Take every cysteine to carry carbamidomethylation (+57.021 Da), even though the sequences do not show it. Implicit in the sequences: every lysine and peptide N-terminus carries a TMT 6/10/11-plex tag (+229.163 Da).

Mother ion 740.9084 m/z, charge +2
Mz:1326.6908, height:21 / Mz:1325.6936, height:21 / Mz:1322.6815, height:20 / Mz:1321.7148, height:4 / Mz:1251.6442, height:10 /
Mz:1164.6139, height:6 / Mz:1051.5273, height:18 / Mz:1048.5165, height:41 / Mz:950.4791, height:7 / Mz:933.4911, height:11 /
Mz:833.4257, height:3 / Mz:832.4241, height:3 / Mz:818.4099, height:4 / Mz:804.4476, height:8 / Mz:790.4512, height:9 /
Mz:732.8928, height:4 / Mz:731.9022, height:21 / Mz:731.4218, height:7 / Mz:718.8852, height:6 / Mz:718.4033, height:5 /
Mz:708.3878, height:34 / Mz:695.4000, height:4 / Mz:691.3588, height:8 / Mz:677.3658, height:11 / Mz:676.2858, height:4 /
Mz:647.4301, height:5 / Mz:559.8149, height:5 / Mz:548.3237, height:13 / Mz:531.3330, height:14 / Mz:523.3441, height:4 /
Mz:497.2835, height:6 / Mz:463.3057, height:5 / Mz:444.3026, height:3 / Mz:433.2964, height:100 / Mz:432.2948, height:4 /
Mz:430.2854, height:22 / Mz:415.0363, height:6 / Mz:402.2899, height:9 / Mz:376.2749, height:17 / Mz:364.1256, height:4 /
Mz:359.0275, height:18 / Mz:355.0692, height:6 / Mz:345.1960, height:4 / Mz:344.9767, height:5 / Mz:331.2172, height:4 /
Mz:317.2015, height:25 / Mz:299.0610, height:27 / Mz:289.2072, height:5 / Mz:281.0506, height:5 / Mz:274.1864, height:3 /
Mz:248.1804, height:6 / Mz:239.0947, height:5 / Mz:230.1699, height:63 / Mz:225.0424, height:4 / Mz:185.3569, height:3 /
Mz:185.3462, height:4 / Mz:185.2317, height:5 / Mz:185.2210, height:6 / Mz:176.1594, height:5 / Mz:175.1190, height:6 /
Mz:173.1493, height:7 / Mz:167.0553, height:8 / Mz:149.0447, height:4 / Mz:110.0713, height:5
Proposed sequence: SITCLEN[Deamidated]GK
Certainty: firm, 99%
Next best: -
Mods: deamidation on N7
Chemical formula: C57[13C]8H111N13[15N]2O21S
Mass error: +0.9 ppm
Cleavages seen: 8 of 8
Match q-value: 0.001
Observed mass: 1479.802 Da
Matched peaks:
- whole tag, 230.1699
- a_1, 289.2072
- b_1, 317.2015
- y_1, 376.2749
- a_2, 402.2899
- b_2, 430.2854
- y_2, 433.2964
- b_3, 531.3330
- y_3, 548.3237
- y_4, 677.3658
- b_4, 691.3588
- precursor-H2O^2+, 731.9022
- y_5, 790.4512
- b_5, 804.4476
- b_6, 933.4911
- y_6, 950.4791
- b_7, 1048.5165
- y_7, 1051.5273
- y_8, 1164.6139

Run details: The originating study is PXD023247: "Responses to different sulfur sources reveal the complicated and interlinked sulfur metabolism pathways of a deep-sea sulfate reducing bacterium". The origin of the sample is Oceanidesulfovibrio marinus. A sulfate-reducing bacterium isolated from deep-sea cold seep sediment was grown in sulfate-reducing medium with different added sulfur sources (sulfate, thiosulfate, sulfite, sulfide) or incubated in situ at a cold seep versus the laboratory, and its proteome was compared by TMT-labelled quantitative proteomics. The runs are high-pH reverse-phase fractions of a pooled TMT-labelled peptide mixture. Conditions of this sample: run type: fraction series; strain: CS1; material: cells. Proteolytic enzyme: trypsin. Mass spectrometer: Q Exactive Plus. Fragmentation method: HCD.